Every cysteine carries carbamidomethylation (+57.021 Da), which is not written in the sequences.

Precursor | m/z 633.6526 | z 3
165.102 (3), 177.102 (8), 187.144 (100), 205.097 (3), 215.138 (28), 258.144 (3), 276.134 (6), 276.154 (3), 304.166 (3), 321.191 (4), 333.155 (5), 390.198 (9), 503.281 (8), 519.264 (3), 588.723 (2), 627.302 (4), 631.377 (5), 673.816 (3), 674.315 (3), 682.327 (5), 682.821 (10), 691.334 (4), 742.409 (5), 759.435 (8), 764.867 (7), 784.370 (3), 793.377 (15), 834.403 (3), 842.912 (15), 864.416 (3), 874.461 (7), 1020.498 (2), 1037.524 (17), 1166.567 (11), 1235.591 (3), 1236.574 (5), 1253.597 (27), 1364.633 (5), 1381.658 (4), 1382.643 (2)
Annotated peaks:
GF-CO internal: 177.102
a2+: 187.144
GF internal: 205.097
b2+: 215.138
y2-H2O+: 258.144
FQ internal: 276.134
y2+: 276.154
VGF internal: 304.166
GFQ internal: 333.155
y3+: 390.198
y4+: 503.281
y8++: 519.264
y10++: 627.302
y5+: 631.377
y11-H2O++: 682.327
y11-NH3++: 682.821
y11++: 691.334
y6-NH3+: 742.409
y6+: 759.435
y12++: 764.867
y13-H2O++: 784.370
y13++: 793.377
y14-NH3++: 834.403
y14++: 842.912
y7+: 874.461
y8-NH3+: 1020.498
y8+: 1037.524
y9+: 1166.567
y10-H2O+: 1235.591
y10-NH3+: 1236.574
y10+: 1253.597
y11-NH3+: 1364.633
y11+: 1381.658
Candidate sequences:
1) TIVGFQSEYDQKLNEK, 99%
Chemical formula: C84H131N21O29 | Explained intensity: 95% | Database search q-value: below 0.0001 | Organism: Flavobacterium johnsoniae | Precursor neutral mass: 1897.936 Da

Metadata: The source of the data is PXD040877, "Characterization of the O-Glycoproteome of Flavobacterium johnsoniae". The analysed material came from Flavobacterium johnsoniae UW101. The proteins were cleaved with trypsin. Measurements were performed with Orbitrap Fusion Lumos as the instrument.